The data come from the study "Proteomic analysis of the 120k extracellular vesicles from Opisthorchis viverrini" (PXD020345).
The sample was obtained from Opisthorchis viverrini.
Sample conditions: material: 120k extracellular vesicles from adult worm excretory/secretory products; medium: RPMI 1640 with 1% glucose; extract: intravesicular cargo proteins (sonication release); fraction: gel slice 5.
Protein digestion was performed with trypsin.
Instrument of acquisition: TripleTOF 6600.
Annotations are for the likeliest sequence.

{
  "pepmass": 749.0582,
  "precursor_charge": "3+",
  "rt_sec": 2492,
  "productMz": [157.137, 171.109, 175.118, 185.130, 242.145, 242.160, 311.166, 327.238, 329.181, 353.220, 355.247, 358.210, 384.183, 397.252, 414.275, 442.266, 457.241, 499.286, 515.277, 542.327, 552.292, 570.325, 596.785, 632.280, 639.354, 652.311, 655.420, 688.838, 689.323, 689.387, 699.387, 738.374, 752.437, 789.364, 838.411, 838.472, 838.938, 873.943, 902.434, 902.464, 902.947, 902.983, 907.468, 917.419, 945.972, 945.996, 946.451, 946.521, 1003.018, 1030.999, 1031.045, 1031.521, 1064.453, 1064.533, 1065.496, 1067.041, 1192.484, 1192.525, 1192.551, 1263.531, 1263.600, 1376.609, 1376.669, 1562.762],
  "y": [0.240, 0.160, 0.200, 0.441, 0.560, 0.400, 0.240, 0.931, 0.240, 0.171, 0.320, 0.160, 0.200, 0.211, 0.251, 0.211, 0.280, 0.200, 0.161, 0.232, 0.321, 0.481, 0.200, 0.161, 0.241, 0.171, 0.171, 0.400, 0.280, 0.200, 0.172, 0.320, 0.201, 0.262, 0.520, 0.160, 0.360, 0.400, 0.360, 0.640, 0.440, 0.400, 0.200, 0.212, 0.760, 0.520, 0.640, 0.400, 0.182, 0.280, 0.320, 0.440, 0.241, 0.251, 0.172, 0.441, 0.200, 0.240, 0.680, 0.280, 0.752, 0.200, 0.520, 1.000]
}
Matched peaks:
- a2+, 157.14
- internal GL, 171.11
- y1+, 175.12
- b2+, 185.13
- b3+, 242.15
- internal AGLS, 329.18
- a5+, 414.28
- b5+, 442.27
- b6+, 499.29
- a7+, 542.33
- b7+, 570.33
- y12++, 596.79
- y13++, 632.28
- y6+, 652.31
- y14++, 688.84
- y15++, 738.37
- b9-H2O+, 752.44
- y7+, 789.36
- y17++, 838.41
- y18++, 873.94
- y19++, 902.46
- y9+, 917.42
- y20++, 945.97
- y22++, 1031.05
- y12+, 1192.55
- y13+, 1263.60
- y14+, 1376.67
- y16+, 1562.76
Hits:
1) LAGLSGALSVIAGAFGAHGFSADR	99%
Modifications: none | Formula: C100H157N29O30 | Calculated monoisotopic mass: 2244.1651 Da | Precursor mass error: -5.5 ppm | Protein's organism: Opisthorchis viverrini | Observed mass: 2244.153 Da | Order taken from the database: L1-A2, G13-F15, G16-A17, G19-D23